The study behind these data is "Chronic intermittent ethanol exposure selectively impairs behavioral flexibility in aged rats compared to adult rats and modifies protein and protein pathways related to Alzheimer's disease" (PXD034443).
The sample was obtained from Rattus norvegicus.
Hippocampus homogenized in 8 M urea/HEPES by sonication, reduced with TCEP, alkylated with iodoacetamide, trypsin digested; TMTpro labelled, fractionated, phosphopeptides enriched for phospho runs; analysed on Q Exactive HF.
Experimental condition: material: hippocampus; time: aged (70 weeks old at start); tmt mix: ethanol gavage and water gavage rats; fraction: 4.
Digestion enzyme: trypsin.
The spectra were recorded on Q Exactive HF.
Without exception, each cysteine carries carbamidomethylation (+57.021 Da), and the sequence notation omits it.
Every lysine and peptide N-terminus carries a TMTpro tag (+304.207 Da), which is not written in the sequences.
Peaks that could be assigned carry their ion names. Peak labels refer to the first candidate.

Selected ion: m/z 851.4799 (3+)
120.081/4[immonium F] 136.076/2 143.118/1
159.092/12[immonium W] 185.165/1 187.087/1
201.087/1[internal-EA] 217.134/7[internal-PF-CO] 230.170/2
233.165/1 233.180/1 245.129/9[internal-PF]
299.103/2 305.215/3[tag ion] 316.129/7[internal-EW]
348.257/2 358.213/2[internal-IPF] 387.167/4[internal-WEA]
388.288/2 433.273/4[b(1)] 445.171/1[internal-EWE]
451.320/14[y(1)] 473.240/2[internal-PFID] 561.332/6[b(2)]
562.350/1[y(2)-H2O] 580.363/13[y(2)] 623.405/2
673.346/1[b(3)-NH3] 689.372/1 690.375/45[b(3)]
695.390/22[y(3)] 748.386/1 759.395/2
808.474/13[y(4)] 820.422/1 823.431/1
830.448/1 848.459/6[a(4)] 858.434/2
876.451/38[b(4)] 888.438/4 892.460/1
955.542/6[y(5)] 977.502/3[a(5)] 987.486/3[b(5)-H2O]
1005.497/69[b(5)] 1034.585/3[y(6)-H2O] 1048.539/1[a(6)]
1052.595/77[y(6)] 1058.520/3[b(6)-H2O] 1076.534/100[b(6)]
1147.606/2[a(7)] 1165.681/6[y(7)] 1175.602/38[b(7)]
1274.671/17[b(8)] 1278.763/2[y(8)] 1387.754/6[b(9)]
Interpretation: QQEWEAVVLIPFIDEK, almost certain
Mods: only the fixed ones | Molecular formula: C107[13C]14H188N22[15N]4O33 | Calculated monoisotopic mass: 2551.4183 Da | Precursor error: -0.2 ppm | Bonds covered: 15 of 15 | Protein: 5'-3' exoribonuclease 1 (Xrn1, D4ABN8) | Location: 557-572 | Organism: Rattus norvegicus | Observed mass: 2551.418 Da | Order not fixed by the main ion series: none